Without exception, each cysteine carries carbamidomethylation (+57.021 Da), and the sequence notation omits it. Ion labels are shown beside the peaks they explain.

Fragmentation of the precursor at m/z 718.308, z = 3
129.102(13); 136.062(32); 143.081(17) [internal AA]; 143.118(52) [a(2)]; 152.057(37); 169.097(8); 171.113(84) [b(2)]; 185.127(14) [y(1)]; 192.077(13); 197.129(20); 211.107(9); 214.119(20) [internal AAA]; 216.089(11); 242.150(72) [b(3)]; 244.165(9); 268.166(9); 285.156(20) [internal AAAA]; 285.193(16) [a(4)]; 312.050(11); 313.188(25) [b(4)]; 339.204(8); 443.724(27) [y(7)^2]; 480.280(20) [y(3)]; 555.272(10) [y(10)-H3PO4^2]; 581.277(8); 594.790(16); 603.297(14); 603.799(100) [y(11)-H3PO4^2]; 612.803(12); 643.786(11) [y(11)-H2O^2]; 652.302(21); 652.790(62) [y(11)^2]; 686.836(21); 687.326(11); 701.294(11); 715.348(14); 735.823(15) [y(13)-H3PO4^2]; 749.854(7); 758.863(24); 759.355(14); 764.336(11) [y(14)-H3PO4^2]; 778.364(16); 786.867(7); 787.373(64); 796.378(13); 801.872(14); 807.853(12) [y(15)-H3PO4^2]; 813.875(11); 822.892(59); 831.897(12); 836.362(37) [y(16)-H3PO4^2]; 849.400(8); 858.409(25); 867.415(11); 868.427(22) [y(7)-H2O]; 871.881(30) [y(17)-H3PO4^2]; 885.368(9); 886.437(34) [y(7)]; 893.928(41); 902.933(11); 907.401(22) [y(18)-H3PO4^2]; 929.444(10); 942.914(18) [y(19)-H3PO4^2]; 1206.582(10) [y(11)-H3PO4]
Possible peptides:
1. VAAAAGSGPS[Phospho]PPGS[Phospho]PGHDR[Label:13C(6)15N(4)]ER[Label:13C(6)15N(4)] (99%)
Share of listed intensity explained: 53% | Bonds covered: 7 of 20 | Organism: Homo sapiens | Precursor neutral mass: 2151.902 Da | Residues whose order the peaks leave open: V1-A2, A5-S10, P11-S14, P15-D18, R19-E20

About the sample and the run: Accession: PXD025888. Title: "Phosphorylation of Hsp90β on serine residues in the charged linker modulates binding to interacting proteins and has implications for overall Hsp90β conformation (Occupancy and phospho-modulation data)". Source species: Homo sapiens. The spectra were recorded on Orbitrap Fusion.